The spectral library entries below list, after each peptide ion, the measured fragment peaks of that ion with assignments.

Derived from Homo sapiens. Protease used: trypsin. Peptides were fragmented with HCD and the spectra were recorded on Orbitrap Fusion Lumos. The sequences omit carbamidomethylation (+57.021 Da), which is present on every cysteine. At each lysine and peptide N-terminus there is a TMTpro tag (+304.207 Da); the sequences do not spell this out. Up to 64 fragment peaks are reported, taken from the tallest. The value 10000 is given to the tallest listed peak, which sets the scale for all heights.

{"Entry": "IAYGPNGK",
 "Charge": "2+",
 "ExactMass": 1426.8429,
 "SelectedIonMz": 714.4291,
 "peaks": [[110.071,1071],[136.076,695,"immonium Y"],[141.102,836],[159.092,730],[169.097,1014],[178.405,7661],[178.412,6069],[212.103,1499],[230.113,7788],[230.170,3979],[233.180,1308],[238.118,853],[283.140,833],[305.214,3688,"cleaved tag"],[314.135,857],[323.225,1729],[366.177,1384],[384.188,1542],[388.288,1079],[390.304,3998,"a1"],[418.299,9837,"b1"],[433.273,1360],[451.320,4547,"y1"],[465.245,986],[489.336,8233,"b2"],[502.295,728],[508.342,2630,"y2"],[534.321,3942],[538.352,3536],[552.278,1631],[624.404,1376,"a3"],[651.436,1759],[652.399,5490,"b3"],[705.422,804,"prec-H2O++"],[705.915,1671,"prec-NH3++"],[706.353,919],[709.420,3385,"b4"],[716.462,914],[719.437,5160,"y4"],[744.458,3187],[752.485,1392],[765.388,695],[776.459,9614,"y5"],[787.501,762],[793.383,2301],[815.495,6210],[920.517,1463,"b6"],[922.496,1104,"y6-NH3"],[939.522,6036,"y6"],[993.535,970,"y7-NH3"],[995.543,838],[1010.559,8344,"y7"],[1106.509,1859],[1123.644,1220],[1198.681,1586],[1249.690,1340],[1254.705,832],[1255.707,1074],[1265.722,2194],[1266.715,6793],[1267.714,7647],[1270.724,5174],[1271.726,6451],[1272.730,10000]]}
Estimated confidence: 0.99